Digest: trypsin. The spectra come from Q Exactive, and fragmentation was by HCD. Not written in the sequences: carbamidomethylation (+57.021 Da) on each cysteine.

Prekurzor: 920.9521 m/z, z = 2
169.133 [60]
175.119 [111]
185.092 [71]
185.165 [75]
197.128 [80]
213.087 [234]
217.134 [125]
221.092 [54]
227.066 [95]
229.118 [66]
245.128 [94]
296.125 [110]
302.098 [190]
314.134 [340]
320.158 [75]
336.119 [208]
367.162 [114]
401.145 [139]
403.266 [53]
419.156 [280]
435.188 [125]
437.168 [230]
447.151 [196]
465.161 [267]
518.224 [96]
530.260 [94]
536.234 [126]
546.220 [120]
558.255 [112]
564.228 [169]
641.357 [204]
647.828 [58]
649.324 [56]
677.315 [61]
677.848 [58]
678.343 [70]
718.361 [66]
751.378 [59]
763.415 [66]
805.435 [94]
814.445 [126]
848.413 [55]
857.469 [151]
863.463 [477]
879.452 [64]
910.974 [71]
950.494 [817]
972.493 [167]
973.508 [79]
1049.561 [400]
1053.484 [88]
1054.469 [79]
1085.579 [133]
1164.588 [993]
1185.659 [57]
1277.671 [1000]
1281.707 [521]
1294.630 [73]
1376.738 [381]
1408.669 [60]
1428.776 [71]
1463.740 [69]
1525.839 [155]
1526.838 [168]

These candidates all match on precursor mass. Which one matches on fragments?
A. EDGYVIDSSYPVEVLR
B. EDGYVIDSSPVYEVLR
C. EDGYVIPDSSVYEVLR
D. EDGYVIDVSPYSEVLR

Pick D, EDGYVIDVSPYSEVLR.

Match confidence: 0.99
Fragment annotation:
175.119: y1
863.463: y7
950.494: y8
1049.561: y9
1164.588: y10
1277.671: y11
1376.738: y12
302.098: b3
465.161: b4
564.228: b5
677.315: b6
227.066: b2-H2O
447.151: b4-H2O
546.220: b5-H2O
437.168: a4
536.234: a5
185.092: internal-SP
221.092: internal-GY
229.118: internal-ID
320.158: internal-GYV
336.119: internal-DGY
435.188: internal-DGYV